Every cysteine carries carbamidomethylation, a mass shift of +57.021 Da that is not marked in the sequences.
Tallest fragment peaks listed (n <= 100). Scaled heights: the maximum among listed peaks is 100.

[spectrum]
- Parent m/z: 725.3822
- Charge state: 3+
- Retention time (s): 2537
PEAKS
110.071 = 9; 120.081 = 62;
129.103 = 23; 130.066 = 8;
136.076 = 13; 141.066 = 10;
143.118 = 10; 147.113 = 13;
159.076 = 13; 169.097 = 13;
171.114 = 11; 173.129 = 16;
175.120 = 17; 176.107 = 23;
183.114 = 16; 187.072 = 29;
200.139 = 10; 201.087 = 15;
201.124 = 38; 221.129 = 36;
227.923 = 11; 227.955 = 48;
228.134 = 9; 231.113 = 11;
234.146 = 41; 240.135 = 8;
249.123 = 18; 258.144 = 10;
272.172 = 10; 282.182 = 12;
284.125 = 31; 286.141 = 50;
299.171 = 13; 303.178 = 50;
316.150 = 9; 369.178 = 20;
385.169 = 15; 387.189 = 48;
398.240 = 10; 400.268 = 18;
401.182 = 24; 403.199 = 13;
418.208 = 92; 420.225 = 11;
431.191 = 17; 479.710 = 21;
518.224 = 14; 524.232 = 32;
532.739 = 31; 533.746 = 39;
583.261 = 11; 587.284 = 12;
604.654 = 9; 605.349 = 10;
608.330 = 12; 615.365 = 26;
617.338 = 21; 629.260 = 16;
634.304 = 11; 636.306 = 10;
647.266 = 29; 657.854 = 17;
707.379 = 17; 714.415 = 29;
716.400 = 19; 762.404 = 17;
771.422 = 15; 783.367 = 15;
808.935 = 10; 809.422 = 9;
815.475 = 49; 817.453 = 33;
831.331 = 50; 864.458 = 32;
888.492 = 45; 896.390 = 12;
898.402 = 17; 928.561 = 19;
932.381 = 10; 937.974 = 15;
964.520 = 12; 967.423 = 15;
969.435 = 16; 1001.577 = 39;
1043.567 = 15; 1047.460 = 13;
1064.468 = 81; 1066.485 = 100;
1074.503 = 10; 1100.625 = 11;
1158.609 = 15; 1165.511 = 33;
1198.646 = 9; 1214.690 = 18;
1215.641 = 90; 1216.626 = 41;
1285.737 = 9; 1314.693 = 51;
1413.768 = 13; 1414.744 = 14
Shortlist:
1. ISVM(+15.99)GGEQAANVLATVAKDQR	secure, 99%
Formula: C90H156N28O32S | Calculated mass: 2173.1161 Da | Precursor error: +4.0 ppm | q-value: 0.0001 | Neutral mass: 2173.125 Da | Stretches of unproven order: I1-S2, G5-A9, A17-K18
Annotated peaks: 175.120 [y1] | 303.178 [y2] | 418.208 [y3] | 617.338 [y5] | 716.400 [y6] | 817.453 [y7] | 888.492 [y8] | 1001.577 [y9] | 1214.690 [y11] | 1285.737 [y12] | 864.458 [y17 2+] | 937.974 [y18 2+] | 201.124 [b2] | 1074.503 [b11] | 401.182 [y3-NH3] | 183.114 [b2-H2O] | 282.182 [b3-H2O] | 173.129 [a2] | 398.240 [int(ANVL)]
Likely also present: FTGSAGIQVVGDDLTVTNPKR [z=3] - 249.123 [b2] | 400.268 [y3] | 815.475 [y7] | 928.561 [y8] | 1158.609 [y10] | 1215.641 [y11] | 1413.768 [y13]

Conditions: Species listed for the study: Mus musculus and Heterocephalus glaber. The sample: extract: in-gel tryptic digest. The protease used was trypsin. Spectra were recorded on Orbitrap Exploris 480 using HCD fragmentation.